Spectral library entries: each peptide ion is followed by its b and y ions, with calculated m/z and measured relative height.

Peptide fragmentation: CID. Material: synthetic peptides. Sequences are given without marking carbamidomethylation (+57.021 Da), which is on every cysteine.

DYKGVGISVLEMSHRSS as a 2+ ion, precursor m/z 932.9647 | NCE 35
279.098[1] [b2]
349.183[5] [y3]
407.193[2] [b3]
460.248[1] [b9^2]
464.214[8] [b4]
486.242[9] [y4]
523.258[1] [y9^2]
563.282[14] [b5]
566.774[2] [y10^2]
573.274[16] [y5]
581.311[1] [b11^2]
620.304[4] [b6]
623.316[2] [y11^2]
651.827[3] [y12^2]
690.347[1] [b13^2]
701.361[4] [y13^2]
704.314[30] [y6]
729.872[17] [y14^2]
733.388[14] [b7]
793.920[45] [y15^2]
820.420[6] [b8]
833.357[27] [y7]
836.927[18] [b15^2]
875.451[100] [y16^2]
880.443[38] [b16^2]
919.488[6] [b9]

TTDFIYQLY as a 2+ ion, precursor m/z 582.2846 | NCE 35
182.081[40] [y1]
203.103[1] [b2]
295.165[29] [y2]
318.130[12] [b3]
423.224[43] [y3]
465.198[16] [b4]
578.282[1] [b5]
586.287[11] [y4]
699.371[11] [y5]
741.345[51] [b6]
846.440[2] [y6]
869.404[34] [b7]
961.467[1] [y7]
982.488[100] [b8]
1062.514[1] [y8]

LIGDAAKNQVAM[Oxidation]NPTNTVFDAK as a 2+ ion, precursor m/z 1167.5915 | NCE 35
470.261[3] [b5]
480.245[32] [y4]
541.298[11] [b6]
541.304[11] [b11^2]
614.821[4] [b12^2]
627.295[3] [y11^2]
669.393[16] [b7]
680.361[17] [y6]
776.377[8] [y14^2]
783.436[15] [b8]
794.404[15] [y7]
833.399[4] [y15^2]
878.438[8] [b17^2]
895.452[18] [y8]
897.446[17] [y16^2]
911.495[26] [b9]
927.973[7] [b18^2]
932.965[20] [y17^2]
968.483[72] [y18^2]
992.505[100] [y9]
1001.507[3] [b19^2]
1010.563[65] [b10]
1025.997[8] [y19^2]
1054.507[47] [y20^2]
1059.020[49] [b20^2]
1081.600[37] [b11]
1094.539[65] [b21^2]
1106.548[43] [y10]
1228.635[20] [b12]
1253.583[22] [y11]
1324.620[55] [y12]
1342.678[45] [b13]
1423.689[30] [y13]
1439.731[4] [b14]
1540.779[9] [b15]
1551.747[14] [y14]
1654.822[23] [b16]
1665.790[31] [y15]
1793.885[4] [y16]
1854.938[21] [b18]

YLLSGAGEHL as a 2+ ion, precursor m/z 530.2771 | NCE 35
269.161[3] [y2]
277.155[49] [b2]
292.145[1] [y6^2]
335.661[1] [y7^2]
390.239[14] [b3]
392.203[5] [y8^2]
398.203[1] [y3]
455.225[12] [y4]
464.730[9] [b9^2]
477.271[9] [b4]
534.292[1] [b5]
583.283[27] [y6]
605.329[5] [b6]
662.351[1] [b7]
670.315[56] [y7]
783.400[100] [y8]
791.393[1] [b8]
896.484[3] [y9]
928.452[4] [b9]

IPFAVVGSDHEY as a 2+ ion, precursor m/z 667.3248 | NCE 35
211.144[4] [b2]
311.124[3] [y2]
354.135[1] [y6^2]
358.213[5] [b3]
429.250[11] [b4]
448.183[8] [y3]
453.204[1] [y8^2]
512.267[14] [b10^2]
528.318[26] [b5]
562.256[14] [y10^2]
563.210[8] [y4]
576.788[82] [b11^2]
610.783[100] [y11^2]
627.386[31] [b6]
650.242[15] [y5]
684.408[3] [b7]
707.263[60] [y6]
771.440[1] [b8]
806.332[60] [y7]
886.467[6] [b9]
905.400[29] [y8]
976.437[23] [y9]
1023.526[15] [b10]
1123.505[23] [y10]
1152.568[8] [b11]
1220.558[8] [y11]

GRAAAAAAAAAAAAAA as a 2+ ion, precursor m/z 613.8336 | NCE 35
214.130[1] [b2]
232.129[1] [y3]
285.167[1] [b3]
303.166[1] [y4]
356.198[5] [b9^2]
356.204[5] [b4]
374.203[1] [y5]
391.717[1] [b10^2]
427.236[7] [b11^2]
427.241[7] [b5]
445.241[16] [y6]
498.273[6] [b13^2]
498.278[6] [b6]
516.278[14] [y7]
533.791[55] [b14^2]
569.310[100] [b15^2]
569.315[100] [b7]
585.323[5] [y15^2]
587.315[8] [y8]
640.353[2] [b8]
658.352[1] [y9]
711.390[8] [b9]
729.389[1] [y10]
782.427[9] [b10]
800.426[13] [y11]
853.464[1] [b11]
871.463[18] [y12]
924.501[1] [b12]
942.500[1] [y13]
995.538[1] [b13]
1013.537[1] [y14]
1066.575[6] [b14]
1137.612[1] [b15]

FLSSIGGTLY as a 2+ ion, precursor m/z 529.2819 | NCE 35
182.081[53] [y1]
261.160[8] [b2]
295.165[20] [y2]
348.192[21] [b3]
396.213[5] [y3]
435.224[10] [b4]
453.234[10] [y4]
510.256[100] [y5]
548.308[60] [b5]
605.329[11] [b6]
623.340[19] [y6]
662.351[5] [b7]
710.372[16] [y7]
763.398[15] [b8]
797.404[5] [y8]
876.483[97] [b9]
910.488[1] [y9]

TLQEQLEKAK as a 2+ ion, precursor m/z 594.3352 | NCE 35
215.139[16] [b2]
218.150[16] [y2]
343.198[8] [b3]
346.245[33] [y3]
423.240[1] [y7^2]
472.240[11] [b4]
475.287[31] [y4]
485.764[1] [b8^2]
487.269[73] [y8^2]
521.282[2] [b9^2]
543.811[46] [y9^2]
588.372[22] [y5]
600.299[3] [b5]
713.383[13] [b6]
716.430[43] [y6]
842.425[20] [b7]
845.473[100] [y7]
970.520[6] [b8]
973.531[98] [y8]
1041.557[37] [b9]
1086.615[1] [y9]

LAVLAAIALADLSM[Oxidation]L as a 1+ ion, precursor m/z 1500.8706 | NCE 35
468.318[2] [b5]
479.253[1] [y4]
539.355[6] [b6]
594.280[1] [y5]
652.439[13] [b7]
665.317[1] [y6]
723.476[36] [b8]
778.401[4] [y7]
836.560[41] [b9]
849.439[9] [y8]
907.598[60] [b10]
962.523[2] [y9]
1022.624[100] [b11]
1033.560[2] [y10]
1104.597[2] [y11]
1135.708[93] [b12]
1217.681[2] [y12]
1222.741[42] [b13]
1316.749[1] [y13]
1369.776[53] [b14]
1387.786[4] [y14]

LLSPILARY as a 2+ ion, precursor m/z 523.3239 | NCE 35
182.081[5] [y1]
227.175[33] [b2]
314.207[35] [b3]
318.197[1] [y5^2]
338.182[5] [y2]
366.724[20] [y6^2]
409.219[9] [y3]
410.240[67] [y7^2]
432.787[14] [b8^2]
466.782[4] [y8^2]
522.303[1] [y4]
635.388[4] [y5]
637.428[5] [b6]
708.465[2] [b7]
732.440[64] [y6]
819.472[100] [y7]
864.567[6] [b8]
932.556[2] [y8]

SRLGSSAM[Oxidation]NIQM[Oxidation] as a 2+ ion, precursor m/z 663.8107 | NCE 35
244.140[6] [b2]
294.112[31] [y2]
330.177[1] [b7^2]
357.224[5] [b3]
403.695[1] [b8^2]
407.196[8] [y3]
414.246[6] [b4]
460.716[4] [b9^2]
501.278[12] [b5]
517.258[18] [b10^2]
521.239[12] [y4]
581.288[25] [b11^2]
588.310[10] [b6]
620.295[2] [y11^2]
659.347[1] [b7]
668.274[1] [y5]
739.311[5] [y6]
806.383[23] [b8]
826.343[9] [y7]
913.375[4] [y8]
920.425[15] [b9]
970.397[7] [y9]
1033.510[100] [b10]
1083.481[10] [y10]
1161.568[47] [b11]

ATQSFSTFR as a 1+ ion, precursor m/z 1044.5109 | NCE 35
301.151[4] [b3]
322.187[30] [y2]
388.183[42] [b4]
423.235[50] [y3]
510.267[47] [y4]
535.251[36] [b5]
622.283[41] [b6]
657.336[89] [y5]
723.331[15] [b7]
744.367[100] [y6]
870.399[32] [b8]
872.426[70] [y7]
973.474[21] [y8]

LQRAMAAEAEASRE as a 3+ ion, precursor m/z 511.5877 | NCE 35
148.060[9] [y1]
231.619[1] [y4^2]
235.148[2] [b4^2]
242.150[2] [b2]
296.140[4] [y5^2]
300.668[2] [b5^2]
304.162[10] [y2]
331.659[19] [y6^2]
336.187[2] [b6^2]
371.705[9] [b7^2]
391.194[51] [y3]
396.180[9] [y7^2]
398.251[10] [b3]
431.699[5] [y8^2]
436.226[56] [b8^2]
462.231[93] [y4]
467.217[14] [y9^2]
469.288[12] [b4]
471.745[50] [b9^2]
532.737[1] [y10^2]
536.266[61] [b10^2]
568.256[1] [y11^2]
571.785[48] [b11^2]
591.273[61] [y5]
600.329[7] [b5]
615.301[13] [b12^2]
646.307[6] [y12^2]
662.310[37] [y6]
671.366[10] [b6]
693.351[100] [b13^2]
710.336[3] [y13^2]
742.403[14] [b7]
791.353[7] [y7]
862.390[1] [y8]
871.445[15] [b8]
933.427[1] [y9]
942.483[6] [b9]
1071.525[1] [b10]